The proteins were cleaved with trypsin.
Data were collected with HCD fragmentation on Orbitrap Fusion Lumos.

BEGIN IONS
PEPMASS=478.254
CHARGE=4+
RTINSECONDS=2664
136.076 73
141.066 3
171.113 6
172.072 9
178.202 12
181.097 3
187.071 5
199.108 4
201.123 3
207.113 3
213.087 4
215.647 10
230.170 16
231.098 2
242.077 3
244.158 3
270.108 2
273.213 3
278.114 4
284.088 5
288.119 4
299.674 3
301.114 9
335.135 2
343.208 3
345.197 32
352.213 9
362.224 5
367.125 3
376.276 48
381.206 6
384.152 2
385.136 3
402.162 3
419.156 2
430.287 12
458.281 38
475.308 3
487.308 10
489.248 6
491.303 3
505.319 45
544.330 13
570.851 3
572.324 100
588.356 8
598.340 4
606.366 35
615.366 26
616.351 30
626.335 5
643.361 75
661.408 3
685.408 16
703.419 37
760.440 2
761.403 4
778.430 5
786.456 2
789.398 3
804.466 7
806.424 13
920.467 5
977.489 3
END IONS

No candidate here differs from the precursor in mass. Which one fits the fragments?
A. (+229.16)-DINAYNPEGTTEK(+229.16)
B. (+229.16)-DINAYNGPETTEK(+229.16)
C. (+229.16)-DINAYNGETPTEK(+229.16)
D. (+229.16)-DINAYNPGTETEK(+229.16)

Option C. Counting the matched b and y ions gives 9 for A, 10 for B, 13 for C and 9 for D.

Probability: 0.99
Annotated peaks: 136.076 Y immonium, 171.113 internal TP-CO, 172.072 internal NG, 181.097 internal TP-H2O, 187.071 internal GE, 199.108 internal TP, 213.087 internal ET-H2O, 230.170 intact tag, 231.098 internal ET, 244.158 y_2-H2O++, 270.108 internal GET-H2O, 278.114 internal YN, 288.119 internal GET, 301.114 internal NGE, 335.135 internal YNG, 343.208 y_4-H2O++, 345.197 b_1+, 352.213 y_4++, 376.276 y_1+, 402.162 internal NGET, 430.287 a_2+, 458.281 b_2+, 487.308 y_2-H2O+, 505.319 y_2+, 544.330 a_3+, 572.324 b_3+, 588.356 y_3-H2O+, 606.366 y_3+, 615.366 a_4+, 626.335 b_4-NH3+, 643.361 b_4+, 685.408 y_4-H2O+, 703.419 y_4+, 778.430 a_5+, 786.456 y_5-H2O+, 789.398 b_5-NH3+, 804.466 y_5+, 806.424 b_5+, 920.467 b_6+, 977.489 b_7+